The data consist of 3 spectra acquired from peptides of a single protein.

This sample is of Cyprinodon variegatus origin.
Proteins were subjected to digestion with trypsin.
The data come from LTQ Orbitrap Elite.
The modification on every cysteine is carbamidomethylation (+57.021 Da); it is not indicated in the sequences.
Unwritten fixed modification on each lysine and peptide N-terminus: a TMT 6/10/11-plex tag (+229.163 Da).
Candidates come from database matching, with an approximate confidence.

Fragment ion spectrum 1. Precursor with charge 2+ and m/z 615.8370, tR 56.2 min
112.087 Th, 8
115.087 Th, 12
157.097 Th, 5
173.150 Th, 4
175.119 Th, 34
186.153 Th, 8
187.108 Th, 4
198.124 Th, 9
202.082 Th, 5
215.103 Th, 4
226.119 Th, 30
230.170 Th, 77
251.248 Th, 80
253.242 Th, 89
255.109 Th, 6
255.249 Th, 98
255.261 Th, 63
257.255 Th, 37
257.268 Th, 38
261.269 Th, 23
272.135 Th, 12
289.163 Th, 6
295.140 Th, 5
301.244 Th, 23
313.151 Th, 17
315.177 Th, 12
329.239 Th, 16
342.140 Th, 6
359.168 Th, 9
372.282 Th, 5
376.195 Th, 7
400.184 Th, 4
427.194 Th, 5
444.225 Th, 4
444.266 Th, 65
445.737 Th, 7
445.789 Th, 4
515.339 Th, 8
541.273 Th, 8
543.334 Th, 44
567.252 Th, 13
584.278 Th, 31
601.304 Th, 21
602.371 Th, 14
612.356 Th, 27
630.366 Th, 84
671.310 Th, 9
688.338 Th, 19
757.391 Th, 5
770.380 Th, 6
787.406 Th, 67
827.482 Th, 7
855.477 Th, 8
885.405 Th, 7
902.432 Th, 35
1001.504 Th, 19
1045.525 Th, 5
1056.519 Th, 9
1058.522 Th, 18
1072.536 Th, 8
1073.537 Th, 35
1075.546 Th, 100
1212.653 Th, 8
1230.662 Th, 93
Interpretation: VDVSPQSNR (99%)
Fragment ions:
ion	m/z
imm(R-NH3)	112.087
y1	175.119
cleaved tag	230.170
y2-NH3	272.135
y2	289.163
internal SPQ-H2O	295.140
a1	301.244
internal SPQ	313.151
b1	329.239
y3-NH3	359.168
y3	376.195
internal SPQS	400.184
internal PQSN	427.194
b2	444.266
a3	515.339
b3	543.334
y5-NH3	584.278
y5	601.304
a4	602.371
b4-H2O	612.356
b4	630.366
y6-NH3	671.310
y6	688.338
y7-NH3	770.380
y7	787.406
a6	827.482
b6	855.477
y8-NH3	885.405
y8	902.432
precursor	1230.662

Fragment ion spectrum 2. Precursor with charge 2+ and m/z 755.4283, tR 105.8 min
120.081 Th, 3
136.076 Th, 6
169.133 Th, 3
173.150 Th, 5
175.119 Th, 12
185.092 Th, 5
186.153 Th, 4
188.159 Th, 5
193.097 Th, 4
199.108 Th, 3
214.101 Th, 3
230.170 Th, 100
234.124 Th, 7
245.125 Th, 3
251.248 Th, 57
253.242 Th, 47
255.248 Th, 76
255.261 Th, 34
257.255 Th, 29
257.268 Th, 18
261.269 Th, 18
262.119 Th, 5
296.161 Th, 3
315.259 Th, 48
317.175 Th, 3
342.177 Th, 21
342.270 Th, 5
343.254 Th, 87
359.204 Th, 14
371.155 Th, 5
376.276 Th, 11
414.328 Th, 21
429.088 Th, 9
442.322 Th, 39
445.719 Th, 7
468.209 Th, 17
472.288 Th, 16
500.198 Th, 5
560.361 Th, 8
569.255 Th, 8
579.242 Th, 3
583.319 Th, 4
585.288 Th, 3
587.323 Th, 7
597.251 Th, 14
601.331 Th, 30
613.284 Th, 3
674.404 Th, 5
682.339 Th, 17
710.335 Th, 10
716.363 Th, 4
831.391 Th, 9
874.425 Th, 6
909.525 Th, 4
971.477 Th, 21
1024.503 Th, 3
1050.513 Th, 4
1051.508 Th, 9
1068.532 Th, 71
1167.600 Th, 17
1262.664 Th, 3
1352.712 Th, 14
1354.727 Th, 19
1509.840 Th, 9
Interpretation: LVPPTGDELPSR (99%)
Fragment ions:
ion	m/z
y1	175.119
internal PS	185.092
internal PT	199.108
cleaved tag	230.170
y2-NH3	245.125
internal PPT	296.161
a1	315.259
y3-NH3	342.177
b1	343.254
y3	359.204
internal PTGD	371.155
a2	414.328
b2	442.322
internal PPTGD	468.209
y4	472.288
internal PTGDE	500.198
y5-H2O	583.319
internal PPTGDE	597.251
y5	601.331
internal PTGDEL	613.284
y6	716.363
y8	874.425
b7	909.525
y9	971.477
y10-H2O	1050.513
y10-NH3	1051.508
y10	1068.532
y11	1167.600
precursor	1509.840

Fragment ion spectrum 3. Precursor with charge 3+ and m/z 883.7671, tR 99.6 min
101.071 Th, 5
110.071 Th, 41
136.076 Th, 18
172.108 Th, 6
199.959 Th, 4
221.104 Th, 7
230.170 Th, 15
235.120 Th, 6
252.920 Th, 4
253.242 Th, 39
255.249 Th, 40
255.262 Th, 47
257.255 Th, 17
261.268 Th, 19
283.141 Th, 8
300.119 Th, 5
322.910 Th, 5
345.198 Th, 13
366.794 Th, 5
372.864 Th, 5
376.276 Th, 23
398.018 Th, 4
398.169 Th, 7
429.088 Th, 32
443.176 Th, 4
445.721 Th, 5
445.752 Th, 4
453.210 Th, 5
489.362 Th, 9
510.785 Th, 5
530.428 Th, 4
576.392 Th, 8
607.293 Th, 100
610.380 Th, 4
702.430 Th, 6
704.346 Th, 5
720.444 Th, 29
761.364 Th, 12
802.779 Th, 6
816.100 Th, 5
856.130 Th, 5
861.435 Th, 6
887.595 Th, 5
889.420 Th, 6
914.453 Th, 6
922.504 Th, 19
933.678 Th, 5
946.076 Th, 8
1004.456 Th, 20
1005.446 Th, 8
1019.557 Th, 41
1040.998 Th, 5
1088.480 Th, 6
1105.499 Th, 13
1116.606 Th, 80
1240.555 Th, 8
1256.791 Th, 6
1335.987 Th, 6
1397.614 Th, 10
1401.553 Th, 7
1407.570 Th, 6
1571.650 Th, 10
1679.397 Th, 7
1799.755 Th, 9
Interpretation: DFDPGQDTYQHPPSDGSSLK (99%)
Fragment ions:
ion	m/z
imm(Q)	101.071
imm(H)	110.071
imm(Y)	136.076
cleaved tag	230.170
internal HP	235.120
internal PGQ	283.141
internal PSD	300.119
b1	345.198
y1	376.276
internal DPGQ	398.169
y2	489.362
y3	576.392
b3	607.293
y5-H2O	702.430
b4	704.346
y5	720.444
b5	761.364
a6	861.435
b6	889.420
y7	922.504
b7	1004.456
y8	1019.557
b8-NH3	1088.480
b8	1105.499
y9	1116.606

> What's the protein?
Aconitase 2, mitochondrial (A0A3Q2FJS2).

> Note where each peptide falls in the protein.
LVPPTGDELPSR (488-499), DFDPGQDTYQHPPSDGSSLK (500-519), VDVSPQSNR (520-528).

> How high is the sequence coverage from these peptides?
6% of the sequence (41 out of 744 residues).